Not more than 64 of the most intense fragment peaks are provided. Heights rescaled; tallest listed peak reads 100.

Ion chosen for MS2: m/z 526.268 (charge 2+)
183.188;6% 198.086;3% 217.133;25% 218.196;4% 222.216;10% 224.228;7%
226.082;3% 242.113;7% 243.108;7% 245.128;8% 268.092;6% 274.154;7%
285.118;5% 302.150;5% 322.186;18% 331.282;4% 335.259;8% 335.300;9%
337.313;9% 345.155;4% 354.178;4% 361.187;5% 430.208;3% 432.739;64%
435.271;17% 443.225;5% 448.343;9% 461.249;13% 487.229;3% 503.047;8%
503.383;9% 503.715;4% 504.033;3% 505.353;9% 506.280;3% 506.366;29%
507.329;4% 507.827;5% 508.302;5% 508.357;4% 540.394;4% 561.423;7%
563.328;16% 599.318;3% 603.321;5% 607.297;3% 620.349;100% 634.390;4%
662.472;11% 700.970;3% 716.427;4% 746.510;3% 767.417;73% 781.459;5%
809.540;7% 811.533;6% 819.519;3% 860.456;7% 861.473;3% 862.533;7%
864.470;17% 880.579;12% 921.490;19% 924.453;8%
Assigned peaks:
322.19 → y(2)
435.27 → y(3)
563.33 → y(4)
620.35 → y(5)
767.42 → y(6)
864.47 → y(7)
432.74 → y(7)^2
921.49 → y(8)
461.25 → y(8)^2
285.12 → b(3)
603.32 → y(5)-NH3
217.13 → internal-PF-CO
245.13 → internal-PF
302.15 → internal-GPF
430.21 → internal-PFGQ
Proposed sequence: [+43.0058]-SGPFGQLFR - weak; or [+43.0058]-SGPFGQIFR - weak
Observed mass: 1050.521 Da

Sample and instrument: Source species: Homo sapiens. Sample details: strain: BT-474; material: cultured breast cancer cells; extract: full proteome, hydrophilic strong anion exchange fractionation; fraction: 2. Protease: trypsin. Fragmentation mode: HCD.